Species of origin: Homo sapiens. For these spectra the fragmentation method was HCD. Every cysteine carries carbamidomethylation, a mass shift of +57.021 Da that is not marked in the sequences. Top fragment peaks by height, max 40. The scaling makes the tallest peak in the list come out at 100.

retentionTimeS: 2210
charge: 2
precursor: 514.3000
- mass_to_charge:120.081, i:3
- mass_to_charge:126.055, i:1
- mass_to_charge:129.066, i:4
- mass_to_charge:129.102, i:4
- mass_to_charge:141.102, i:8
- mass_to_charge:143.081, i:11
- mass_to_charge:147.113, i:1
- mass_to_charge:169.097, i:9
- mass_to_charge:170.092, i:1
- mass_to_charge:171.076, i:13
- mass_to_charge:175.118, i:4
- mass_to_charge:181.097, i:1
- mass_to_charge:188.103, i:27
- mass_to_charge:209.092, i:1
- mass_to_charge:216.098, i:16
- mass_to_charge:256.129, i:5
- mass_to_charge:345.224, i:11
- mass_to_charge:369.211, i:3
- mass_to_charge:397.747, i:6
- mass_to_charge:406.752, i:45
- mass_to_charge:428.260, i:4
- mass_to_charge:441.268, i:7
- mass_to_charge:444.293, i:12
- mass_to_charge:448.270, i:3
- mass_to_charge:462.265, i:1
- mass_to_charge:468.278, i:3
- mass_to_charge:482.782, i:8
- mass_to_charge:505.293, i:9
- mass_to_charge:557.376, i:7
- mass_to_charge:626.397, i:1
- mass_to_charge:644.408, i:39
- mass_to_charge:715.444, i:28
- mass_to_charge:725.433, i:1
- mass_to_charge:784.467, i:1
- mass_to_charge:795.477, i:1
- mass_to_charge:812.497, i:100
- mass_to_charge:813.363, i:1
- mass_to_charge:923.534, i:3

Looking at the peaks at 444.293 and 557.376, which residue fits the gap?
The difference is 113.083, which corresponds to leucine or isoleucine (L/I), residue mass 113.084.

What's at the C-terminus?
Arginine, i.e. R.

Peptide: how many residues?
A total of 10 residues.

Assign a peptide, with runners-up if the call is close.
NTPASLVGLR
Confidence: very high, 99%

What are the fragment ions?
175.118 is y1; 345.224 is y3; 444.293 is y4; 557.376 is y5; 644.408 is y6; 715.444 is y7; 812.497 is y8; 406.752 is y8^2; 216.098 is b2; 626.397 is y6-H2O; 795.477 is y8-NH3; 397.747 is y8-H2O^2; 448.270 is y9-H2O^2; 188.103 is a2; 505.293 is precursor-H2O^2; 141.102 is internal PA-CO; 169.097 is internal PA; 256.129 is internal PAS; 369.211 is internal PASL; 468.278 is internal PASLV

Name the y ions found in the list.
y1, y3, y4, y5, y6, y7 and y8.

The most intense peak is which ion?
m/z 812.497 is assigned as y8, that is, the last 8 residues (PASLVGLR), charge 1+.